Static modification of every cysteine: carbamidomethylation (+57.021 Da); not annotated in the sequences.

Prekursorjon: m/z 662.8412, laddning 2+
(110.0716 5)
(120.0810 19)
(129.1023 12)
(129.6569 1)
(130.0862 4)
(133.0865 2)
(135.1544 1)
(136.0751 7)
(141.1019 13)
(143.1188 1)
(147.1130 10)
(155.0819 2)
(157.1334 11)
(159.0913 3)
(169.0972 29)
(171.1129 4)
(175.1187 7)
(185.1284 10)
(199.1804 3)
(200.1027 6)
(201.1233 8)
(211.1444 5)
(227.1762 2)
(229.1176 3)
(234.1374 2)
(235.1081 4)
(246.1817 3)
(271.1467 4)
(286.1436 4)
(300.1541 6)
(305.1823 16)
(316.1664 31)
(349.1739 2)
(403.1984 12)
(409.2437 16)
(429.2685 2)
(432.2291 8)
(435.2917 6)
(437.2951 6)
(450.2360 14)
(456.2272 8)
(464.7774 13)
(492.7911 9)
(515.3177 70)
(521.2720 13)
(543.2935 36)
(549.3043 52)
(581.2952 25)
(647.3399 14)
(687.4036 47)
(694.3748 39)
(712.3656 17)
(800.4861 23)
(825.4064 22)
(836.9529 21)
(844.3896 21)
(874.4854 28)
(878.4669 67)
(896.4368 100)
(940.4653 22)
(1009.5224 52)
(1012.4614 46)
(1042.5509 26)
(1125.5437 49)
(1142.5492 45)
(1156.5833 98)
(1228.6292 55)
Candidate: PAFLSDIGDYVK
Reliability: 99%
PTMs: none | Molecular formula: C62H93N13O19 | Calculated monoisotopic mass: 1323.6711 Da | Precursor error: -2.4 ppm | Explained intensity: 35% | Bonds covered: 8 of 11 | Precursor neutral mass: 1323.668 Da | Stretches of unproven order: P1-A2, S5-D6, G8-D9
Fragment annotation:
- 896.4368: y8
- 1156.5833: y10
- 1009.5224: y9
- 694.3748: y6
- 316.1664: b3
- 169.0972: b2
- 581.2952: y5
- 120.0810: immonium F
- 409.2437: y3
- 141.1019: a2
- 129.1023: y1-H2O
- 147.1130: y1
- 136.0751: immonium Y
- 130.0862: y1-NH3
- 246.1817: y2

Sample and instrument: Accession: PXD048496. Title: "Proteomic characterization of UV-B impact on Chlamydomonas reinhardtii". The sample comes from Chlamydomonas reinhardtii. Experimental condition: material: cells, membrane-enriched pellet; treatment: control (UV-B blocked); time: 16 h; medium: High Salt Medium. The proteins underwent trypsin digestion. Instrument: Q Exactive HF.